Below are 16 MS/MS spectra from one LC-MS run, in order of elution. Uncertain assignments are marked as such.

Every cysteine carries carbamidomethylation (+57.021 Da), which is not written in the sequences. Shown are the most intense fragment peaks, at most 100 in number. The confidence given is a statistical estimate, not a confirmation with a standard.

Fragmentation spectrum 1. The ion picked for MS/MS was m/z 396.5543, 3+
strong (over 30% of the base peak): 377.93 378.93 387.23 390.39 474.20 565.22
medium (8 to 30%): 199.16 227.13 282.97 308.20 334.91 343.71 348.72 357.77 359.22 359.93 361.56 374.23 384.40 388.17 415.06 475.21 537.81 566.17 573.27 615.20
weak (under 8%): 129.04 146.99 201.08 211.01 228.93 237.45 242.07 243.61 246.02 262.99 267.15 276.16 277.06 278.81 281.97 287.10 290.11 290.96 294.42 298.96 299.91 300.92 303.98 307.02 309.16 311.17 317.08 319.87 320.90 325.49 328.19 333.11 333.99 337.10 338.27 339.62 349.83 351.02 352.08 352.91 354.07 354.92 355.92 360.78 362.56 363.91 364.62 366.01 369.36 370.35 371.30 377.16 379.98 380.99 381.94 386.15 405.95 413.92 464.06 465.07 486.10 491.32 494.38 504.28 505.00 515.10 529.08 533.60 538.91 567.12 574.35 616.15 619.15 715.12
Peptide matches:
1. LKDEEVDIVK, 99%
Observed mass: 1186.641 Da
Ion assignments:
146.99,y1
242.07,b2
246.02,y2
308.20,b5 2+
348.72,b6-H2O 2+
357.77,b6 2+
359.22,y3
390.39,parent-H2O 3+
415.06,b7 2+
474.20,y4
475.21,y4 iso1
486.10,b4
537.81,y9 2+
573.27,y5
574.35,y5 iso1
615.20,b5
616.15,b5 iso1

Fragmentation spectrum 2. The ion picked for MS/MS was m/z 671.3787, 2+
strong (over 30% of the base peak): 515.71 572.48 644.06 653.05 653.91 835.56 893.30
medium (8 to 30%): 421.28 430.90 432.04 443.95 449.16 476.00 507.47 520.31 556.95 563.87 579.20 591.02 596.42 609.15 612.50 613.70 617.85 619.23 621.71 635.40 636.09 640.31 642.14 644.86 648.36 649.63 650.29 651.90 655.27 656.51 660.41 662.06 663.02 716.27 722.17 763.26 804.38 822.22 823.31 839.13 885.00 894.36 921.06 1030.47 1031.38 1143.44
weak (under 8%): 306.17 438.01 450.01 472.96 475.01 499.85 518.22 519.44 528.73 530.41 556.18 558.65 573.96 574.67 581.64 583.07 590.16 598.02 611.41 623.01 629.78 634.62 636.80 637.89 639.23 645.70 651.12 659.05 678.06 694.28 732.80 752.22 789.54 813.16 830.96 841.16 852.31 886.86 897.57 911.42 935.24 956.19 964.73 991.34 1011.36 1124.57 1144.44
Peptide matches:
1. VVLHAQDFTIAK, 99%
Observed mass: 1340.743 Da
Ion assignments:
421.28,a4
449.16,b4
450.01,b4 iso1
515.71,y9 2+
520.31,b5
572.48,y10 2+
579.20,y5
621.71,y11 2+
648.36,b6
694.28,y6
763.26,b7
822.22,y7
823.31,y7 iso1
893.30,y8
894.36,y8 iso1
1011.36,b9
1030.47,y9
1031.38,y9 iso1
1124.57,b10
1143.44,y10
1144.44,y10 iso1

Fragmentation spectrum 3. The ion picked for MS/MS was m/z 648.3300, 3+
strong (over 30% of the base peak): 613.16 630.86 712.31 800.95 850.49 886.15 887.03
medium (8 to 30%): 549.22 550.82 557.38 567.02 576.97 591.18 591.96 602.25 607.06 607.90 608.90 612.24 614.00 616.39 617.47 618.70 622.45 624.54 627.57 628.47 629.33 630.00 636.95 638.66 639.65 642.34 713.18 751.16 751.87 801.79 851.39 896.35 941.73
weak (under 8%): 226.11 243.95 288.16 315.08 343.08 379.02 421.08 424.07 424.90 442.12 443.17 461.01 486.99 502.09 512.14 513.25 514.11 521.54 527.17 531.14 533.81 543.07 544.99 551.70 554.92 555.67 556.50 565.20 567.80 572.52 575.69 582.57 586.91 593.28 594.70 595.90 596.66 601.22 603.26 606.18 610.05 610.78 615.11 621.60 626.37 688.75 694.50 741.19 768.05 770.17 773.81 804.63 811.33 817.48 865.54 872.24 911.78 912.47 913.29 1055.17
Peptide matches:
1. ATAVVNGEFKDVSLSDYK, 99%
Observed mass: 1941.968 Da
Ion assignments:
343.08,b4
442.12,b5
512.14,y4
567.02,b11 2+
591.18,y16 3+
613.16,b7
614.00,b7 iso1
616.39,b12 2+
642.34,parent-H2O 3+
712.31,y6
713.18,y6 iso1
751.16,b15-H2O 2+ or y13 2+
800.95,y14 2+
811.33,y7
850.49,y15 2+
886.15,y16 2+

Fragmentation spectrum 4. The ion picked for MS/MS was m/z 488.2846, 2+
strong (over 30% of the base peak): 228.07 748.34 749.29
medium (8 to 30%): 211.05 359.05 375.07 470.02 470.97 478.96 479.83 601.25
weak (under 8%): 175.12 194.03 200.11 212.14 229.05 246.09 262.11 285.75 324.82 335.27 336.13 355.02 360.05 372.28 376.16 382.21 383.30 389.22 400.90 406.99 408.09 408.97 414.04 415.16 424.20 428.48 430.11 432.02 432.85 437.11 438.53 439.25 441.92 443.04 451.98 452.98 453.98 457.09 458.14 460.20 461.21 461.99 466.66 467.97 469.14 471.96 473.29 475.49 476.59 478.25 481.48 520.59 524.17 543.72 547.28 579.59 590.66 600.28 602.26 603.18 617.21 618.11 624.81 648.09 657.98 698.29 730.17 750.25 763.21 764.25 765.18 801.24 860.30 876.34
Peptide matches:
1. VQFLEIAR, 98%
Observed mass: 974.555 Da
Ion assignments:
211.05,b2-NH3
228.07,b2
246.09,y2
359.05,y3
360.05,y3 iso1
375.07,b3
376.16,b3 iso1
478.96,parent-H2O 2+
601.25,y5
602.26,y5 iso1
617.21,b5
748.34,y6
749.29,y6 iso1

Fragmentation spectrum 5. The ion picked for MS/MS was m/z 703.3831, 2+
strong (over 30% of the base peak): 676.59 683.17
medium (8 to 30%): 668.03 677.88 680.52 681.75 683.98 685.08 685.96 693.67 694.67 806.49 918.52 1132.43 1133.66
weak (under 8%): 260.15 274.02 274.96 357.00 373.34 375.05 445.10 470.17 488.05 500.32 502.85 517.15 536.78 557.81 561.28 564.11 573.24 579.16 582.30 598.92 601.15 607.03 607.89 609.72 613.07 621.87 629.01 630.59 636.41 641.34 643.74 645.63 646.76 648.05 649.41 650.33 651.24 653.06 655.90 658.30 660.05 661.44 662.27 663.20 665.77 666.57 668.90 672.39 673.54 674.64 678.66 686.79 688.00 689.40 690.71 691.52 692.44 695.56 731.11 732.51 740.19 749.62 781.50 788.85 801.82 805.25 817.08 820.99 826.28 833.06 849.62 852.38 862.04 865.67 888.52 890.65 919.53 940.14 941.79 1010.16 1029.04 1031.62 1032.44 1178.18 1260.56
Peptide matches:
1. LCTIITDSELIK, 99%
Observed mass: 1404.752 Da
Ion assignments:
260.15,y2
274.02,b2
357.00,b3-H2O
375.05,b3
470.17,b4-H2O
488.05,b4
573.24,a5
601.15,b5
805.25,y7
918.52,y8
919.53,y8 iso1
1132.43,y10

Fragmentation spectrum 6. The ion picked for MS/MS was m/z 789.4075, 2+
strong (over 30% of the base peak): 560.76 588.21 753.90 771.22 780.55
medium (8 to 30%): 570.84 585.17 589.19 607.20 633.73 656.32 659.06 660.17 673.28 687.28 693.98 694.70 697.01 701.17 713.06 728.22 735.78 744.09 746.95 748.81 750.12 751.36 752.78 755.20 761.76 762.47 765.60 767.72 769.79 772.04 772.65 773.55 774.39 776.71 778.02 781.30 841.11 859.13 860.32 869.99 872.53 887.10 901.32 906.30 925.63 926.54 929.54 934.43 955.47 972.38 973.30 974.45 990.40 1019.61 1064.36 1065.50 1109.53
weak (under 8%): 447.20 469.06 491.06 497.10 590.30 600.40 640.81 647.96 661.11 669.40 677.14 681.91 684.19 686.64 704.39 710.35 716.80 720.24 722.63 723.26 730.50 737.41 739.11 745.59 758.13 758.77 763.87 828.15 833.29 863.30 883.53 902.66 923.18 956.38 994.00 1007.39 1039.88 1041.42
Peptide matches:
1. QNTGIYLSLPGCVR, 90%
Observed mass: 1576.800 Da
Ion assignments:
491.06,y4
497.10,b5-NH3
588.21,y5
589.19,y5 iso1
660.17,b6-NH3
661.11,b6-NH3 iso1
677.14,b6
684.19,y6-NH3
701.17,y6
771.22,y7-NH3
772.04,y7-NH3 iso1
780.55,parent-H2O 2+
901.32,y8
972.38,b9-H2O
990.40,b9
1064.36,y9
1065.50,y9 iso1

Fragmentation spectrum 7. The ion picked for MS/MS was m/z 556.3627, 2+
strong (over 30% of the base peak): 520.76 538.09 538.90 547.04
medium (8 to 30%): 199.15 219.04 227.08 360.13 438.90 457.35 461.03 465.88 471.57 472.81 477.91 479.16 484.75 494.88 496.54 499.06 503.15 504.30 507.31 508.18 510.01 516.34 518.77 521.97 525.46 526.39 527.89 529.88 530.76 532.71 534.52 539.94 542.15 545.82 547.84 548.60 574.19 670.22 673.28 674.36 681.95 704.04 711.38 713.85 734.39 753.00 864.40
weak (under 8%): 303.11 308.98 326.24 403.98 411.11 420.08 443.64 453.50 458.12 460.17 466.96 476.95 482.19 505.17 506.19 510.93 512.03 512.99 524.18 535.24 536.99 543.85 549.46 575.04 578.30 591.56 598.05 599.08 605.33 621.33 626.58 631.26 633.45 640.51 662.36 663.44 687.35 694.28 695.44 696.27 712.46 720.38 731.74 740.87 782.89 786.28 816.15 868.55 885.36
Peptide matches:
1. ILVLVTIGQR, 99%
Observed mass: 1110.711 Da
Ion assignments:
199.15,a2
227.08,b2
303.11,y2
326.24,b3
360.13,y3
538.09,b5
547.04,parent-H2O 2+
574.19,y5
575.04,y5 iso1
621.33,b6-H2O
673.28,y6
734.39,b7-H2O
786.28,y7
885.36,y8

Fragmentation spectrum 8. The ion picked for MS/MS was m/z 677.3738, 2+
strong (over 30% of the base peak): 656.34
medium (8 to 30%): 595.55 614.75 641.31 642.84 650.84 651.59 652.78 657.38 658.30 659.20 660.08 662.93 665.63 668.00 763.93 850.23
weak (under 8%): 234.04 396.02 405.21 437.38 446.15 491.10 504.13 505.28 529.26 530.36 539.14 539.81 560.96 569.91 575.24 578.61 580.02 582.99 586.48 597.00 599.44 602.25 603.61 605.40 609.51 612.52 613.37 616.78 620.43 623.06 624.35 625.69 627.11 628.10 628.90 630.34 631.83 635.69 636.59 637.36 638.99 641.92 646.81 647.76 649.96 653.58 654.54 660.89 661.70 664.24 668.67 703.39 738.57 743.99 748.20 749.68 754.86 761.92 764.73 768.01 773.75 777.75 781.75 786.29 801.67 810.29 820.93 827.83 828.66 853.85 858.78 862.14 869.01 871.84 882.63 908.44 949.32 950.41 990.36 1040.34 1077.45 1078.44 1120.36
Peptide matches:
1. YIQVFQEVLSK, 90%
Observed mass: 1352.733 Da
Ion assignments:
234.04,y2
405.21,b3
446.15,y4
504.13,b4
575.24,y5
703.39,y6
850.23,y7
908.44,b7
1077.45,y9
1078.44,y9 iso1

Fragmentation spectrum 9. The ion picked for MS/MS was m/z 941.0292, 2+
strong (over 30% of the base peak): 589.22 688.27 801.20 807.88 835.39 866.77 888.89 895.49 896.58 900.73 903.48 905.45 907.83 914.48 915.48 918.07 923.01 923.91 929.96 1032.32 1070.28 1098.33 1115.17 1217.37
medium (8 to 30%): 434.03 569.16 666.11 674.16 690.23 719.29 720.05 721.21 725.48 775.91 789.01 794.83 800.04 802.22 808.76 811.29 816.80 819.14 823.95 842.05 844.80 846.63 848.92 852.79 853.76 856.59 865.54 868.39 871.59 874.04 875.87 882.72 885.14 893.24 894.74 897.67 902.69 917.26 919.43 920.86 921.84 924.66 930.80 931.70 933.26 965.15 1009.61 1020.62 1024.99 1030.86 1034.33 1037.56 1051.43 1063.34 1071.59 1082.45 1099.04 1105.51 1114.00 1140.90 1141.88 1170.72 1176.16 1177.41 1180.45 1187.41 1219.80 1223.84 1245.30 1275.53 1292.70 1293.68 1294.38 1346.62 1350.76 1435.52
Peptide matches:
1. VLLQDNGNLLLVGVGGSGR, 90%
Observed mass: 1880.044 Da
Ion assignments:
569.16,b5
589.22,y7
688.27,y8
801.20,y9
802.22,y9 iso1
835.39,y17 2+
914.48,y10
1292.70,b12

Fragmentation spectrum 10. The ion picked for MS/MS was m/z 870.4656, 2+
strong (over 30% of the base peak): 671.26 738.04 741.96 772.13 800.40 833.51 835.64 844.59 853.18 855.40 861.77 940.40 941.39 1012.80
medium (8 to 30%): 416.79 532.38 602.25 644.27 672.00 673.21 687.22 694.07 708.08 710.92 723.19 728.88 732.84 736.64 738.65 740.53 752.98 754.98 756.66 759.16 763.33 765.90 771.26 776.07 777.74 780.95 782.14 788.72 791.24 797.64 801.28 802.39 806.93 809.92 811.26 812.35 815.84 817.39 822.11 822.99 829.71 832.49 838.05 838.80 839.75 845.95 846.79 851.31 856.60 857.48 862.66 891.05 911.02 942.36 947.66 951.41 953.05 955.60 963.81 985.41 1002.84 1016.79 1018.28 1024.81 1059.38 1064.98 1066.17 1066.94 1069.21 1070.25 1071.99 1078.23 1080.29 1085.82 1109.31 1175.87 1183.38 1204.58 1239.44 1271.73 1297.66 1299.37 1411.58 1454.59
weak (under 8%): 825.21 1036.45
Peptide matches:
1. VVMIDLEPTPIDEIR, 98%
Observed mass: 1738.917 Da
Ion assignments:
671.26,b6
800.40,b7
801.28,b7 iso1
825.21,y7-H2O
861.77,parent-H2O 2+
940.40,y8
941.39,y8 iso1
1297.66,y11

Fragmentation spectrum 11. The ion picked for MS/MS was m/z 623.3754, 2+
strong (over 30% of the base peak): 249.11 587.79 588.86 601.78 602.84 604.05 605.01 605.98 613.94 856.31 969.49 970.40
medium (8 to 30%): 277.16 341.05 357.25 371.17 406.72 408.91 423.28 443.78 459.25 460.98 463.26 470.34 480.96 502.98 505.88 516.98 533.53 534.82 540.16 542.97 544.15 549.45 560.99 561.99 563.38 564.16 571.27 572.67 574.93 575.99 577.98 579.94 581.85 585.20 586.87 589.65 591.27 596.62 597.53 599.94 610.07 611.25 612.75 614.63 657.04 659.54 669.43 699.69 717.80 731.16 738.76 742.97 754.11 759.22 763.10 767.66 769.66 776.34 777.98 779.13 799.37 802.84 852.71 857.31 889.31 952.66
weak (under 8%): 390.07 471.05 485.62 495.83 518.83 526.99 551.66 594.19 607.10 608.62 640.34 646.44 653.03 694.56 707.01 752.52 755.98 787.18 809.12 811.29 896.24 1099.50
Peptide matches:
1. YIIGDLTLPLK, 99%
Observed mass: 1244.736 Da
Ion assignments:
249.11,a2
277.16,b2
357.25,y3
390.07,b3
470.34,y4
571.27,y5
613.94,parent-H2O 2+
776.34,b7
799.37,y7
856.31,y8
857.31,y8 iso1
889.31,b8
969.49,y9
970.40,y9 iso1
1099.50,b10

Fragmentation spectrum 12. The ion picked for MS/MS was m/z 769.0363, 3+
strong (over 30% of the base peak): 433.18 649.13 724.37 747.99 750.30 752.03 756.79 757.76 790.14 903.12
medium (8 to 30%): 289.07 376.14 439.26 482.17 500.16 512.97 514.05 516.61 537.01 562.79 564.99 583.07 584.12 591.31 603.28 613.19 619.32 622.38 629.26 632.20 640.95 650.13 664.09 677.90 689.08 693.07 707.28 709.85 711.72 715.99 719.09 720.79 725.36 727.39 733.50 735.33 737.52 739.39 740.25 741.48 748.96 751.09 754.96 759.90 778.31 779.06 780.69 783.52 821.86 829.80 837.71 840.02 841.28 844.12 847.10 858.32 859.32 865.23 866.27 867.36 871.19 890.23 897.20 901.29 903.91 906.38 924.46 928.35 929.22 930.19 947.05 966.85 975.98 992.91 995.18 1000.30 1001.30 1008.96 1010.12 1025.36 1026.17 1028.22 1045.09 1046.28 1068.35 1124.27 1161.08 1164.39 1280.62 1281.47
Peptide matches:
1. ELEQLNMPLLVCSECLSNR, 99%
Observed mass: 2304.087 Da
Ion assignments:
289.07,y2
376.14,y3
433.18,y7 2+
482.17,b4-H2O
500.16,b4
562.79,y9 2+
591.31,b10 2+
613.19,b5
619.32,y10 2+
640.95,b11 2+
649.13,y5
650.13,y5 iso1
720.79,b12 2+
724.37,y12 2+
727.39,b6
778.31,y6
790.14,y13 2+
847.10,y14 2+
858.32,b7
859.32,b7 iso1
865.23,y7
866.27,y7 iso1
903.12,y15 2+
1008.96,b17 2+
1025.36,y8
1026.17,y8 iso1
1068.35,b9
1124.27,y9
1280.62,b11
1281.47,b11 iso1

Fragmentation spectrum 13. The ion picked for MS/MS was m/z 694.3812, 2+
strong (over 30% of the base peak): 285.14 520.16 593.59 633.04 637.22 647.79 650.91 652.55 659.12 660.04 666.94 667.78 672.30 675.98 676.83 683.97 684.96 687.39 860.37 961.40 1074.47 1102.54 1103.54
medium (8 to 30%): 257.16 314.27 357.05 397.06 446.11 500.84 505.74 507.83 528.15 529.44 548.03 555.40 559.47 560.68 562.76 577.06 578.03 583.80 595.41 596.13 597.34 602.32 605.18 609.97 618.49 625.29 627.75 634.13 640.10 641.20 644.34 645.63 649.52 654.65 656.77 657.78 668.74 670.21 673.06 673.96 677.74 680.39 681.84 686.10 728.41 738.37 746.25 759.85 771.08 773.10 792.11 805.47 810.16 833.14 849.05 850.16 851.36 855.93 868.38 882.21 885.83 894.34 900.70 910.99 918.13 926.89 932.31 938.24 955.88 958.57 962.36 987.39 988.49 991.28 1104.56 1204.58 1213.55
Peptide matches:
1. AIEITNLIDMVR, 99%
Observed mass: 1386.748 Da
Ion assignments:
520.16,y4
528.15,b5
602.32,y10 2+
684.96,parent-H2O 2+
746.25,y6
851.36,b8-NH3
860.37,y7
868.38,b8
961.40,y8
962.36,y8 iso1
1074.47,y9
1213.55,b11

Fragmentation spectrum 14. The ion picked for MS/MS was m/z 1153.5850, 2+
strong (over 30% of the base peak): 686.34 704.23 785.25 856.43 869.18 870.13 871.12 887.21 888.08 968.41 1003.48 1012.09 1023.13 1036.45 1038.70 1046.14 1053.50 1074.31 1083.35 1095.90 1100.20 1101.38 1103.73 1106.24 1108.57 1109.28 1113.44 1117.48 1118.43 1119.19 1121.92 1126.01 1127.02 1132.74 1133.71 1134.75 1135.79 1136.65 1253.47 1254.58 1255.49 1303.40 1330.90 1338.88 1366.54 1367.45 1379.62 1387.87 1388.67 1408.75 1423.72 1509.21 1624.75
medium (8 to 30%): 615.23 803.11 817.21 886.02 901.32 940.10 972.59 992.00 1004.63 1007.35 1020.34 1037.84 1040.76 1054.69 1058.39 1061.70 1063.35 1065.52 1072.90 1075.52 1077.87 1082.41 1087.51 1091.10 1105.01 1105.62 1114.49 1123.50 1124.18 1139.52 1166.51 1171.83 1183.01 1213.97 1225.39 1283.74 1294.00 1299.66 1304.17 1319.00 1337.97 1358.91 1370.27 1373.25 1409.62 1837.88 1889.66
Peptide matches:
1. NELLNVDAAISYWLTGGAPSSK, 90%
Observed mass: 2305.155 Da
Ion assignments:
704.23,y8
817.21,y9
1003.48,y10
1004.63,y10 iso1
1053.50,b10
1054.69,b10 iso1
1123.50,b11-NH3
1166.51,y11
1253.47,y12
1366.54,y13
1367.45,y13 iso1

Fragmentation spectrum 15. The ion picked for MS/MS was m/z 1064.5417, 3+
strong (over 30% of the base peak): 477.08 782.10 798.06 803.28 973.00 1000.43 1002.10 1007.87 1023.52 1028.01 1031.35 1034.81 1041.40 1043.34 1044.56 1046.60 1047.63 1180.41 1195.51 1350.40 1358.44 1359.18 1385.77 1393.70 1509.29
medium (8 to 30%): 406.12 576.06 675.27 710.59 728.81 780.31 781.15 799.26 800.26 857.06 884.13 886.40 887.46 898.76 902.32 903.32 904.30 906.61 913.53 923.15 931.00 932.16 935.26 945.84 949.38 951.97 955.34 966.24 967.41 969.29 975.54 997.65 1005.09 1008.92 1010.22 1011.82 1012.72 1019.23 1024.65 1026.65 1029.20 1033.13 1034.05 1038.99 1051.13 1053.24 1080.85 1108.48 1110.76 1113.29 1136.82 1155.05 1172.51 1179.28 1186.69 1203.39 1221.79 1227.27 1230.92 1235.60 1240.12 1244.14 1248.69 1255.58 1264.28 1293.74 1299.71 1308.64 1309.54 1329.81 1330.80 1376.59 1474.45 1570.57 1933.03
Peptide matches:
1. KNYNTDLIESLELQNMLQAAVQVVACAR, 80%
2. KNFNTDLIESLELQNM[Oxidation]LQAAVQVVACAR, 5%
Different peptides fit this precursor.
Observed mass: 3190.603 Da
Ion assignments (first sequence):
406.12,y3 or b3
477.08,y4
576.06,y5
675.27,y6
803.28,y7
886.40,y16 2+
902.32,y8
955.34,y9-H2O
1007.87,y18 2+
1051.13,y19 2+
1172.51,y11
1195.51,b21 2+
1299.71,b23-H2O 2+
1308.64,b23 2+
1358.44,b24 2+
1393.70,y25 2+ or b25 2+
1509.29,b27 2+

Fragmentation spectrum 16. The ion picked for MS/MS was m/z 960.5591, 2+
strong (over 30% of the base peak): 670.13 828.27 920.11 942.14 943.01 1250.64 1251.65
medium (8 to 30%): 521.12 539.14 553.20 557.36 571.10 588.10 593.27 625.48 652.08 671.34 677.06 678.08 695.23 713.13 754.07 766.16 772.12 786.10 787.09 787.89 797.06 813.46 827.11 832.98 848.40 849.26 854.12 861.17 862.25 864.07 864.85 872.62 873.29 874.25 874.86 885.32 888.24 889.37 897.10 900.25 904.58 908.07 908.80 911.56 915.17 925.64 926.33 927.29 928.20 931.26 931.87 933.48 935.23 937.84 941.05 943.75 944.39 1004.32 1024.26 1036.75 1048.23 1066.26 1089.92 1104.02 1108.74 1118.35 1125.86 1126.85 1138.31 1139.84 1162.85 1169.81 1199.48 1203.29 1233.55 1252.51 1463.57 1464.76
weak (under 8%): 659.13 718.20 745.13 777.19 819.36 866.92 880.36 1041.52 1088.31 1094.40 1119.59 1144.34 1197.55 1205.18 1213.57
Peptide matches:
1. VTDLGAIPLLVGLLSDPAR, 85%
Observed mass: 1919.104 Da
Ion assignments:
539.14,b6-H2O
652.08,b7-H2O
670.13,b7
718.20,y14 2+
828.27,y8
880.36,b9
1250.64,y12
1251.65,y12 iso1

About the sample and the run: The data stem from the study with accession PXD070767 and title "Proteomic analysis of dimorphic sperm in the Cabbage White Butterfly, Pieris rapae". Organism(s): Pieris rapae rapae. Sperm from ejaculatory duct separated by panning in PBS with protease inhibitor, pelleted; tryptic peptides on 50 cm PepMap C18, 240 min gradient, Orbitrap Fusion Lumos DDA positive mode, CID MS2; label-free quantification in Proteome Discoverer 2.4. Conditions of this sample: health: wild-caught adult male. Protein cleavage by trypsin. The measurements used Orbitrap Fusion Lumos as the mass spectrometer and CID for fragmentation. Expect fragment mass errors of up to 0.5 m/z.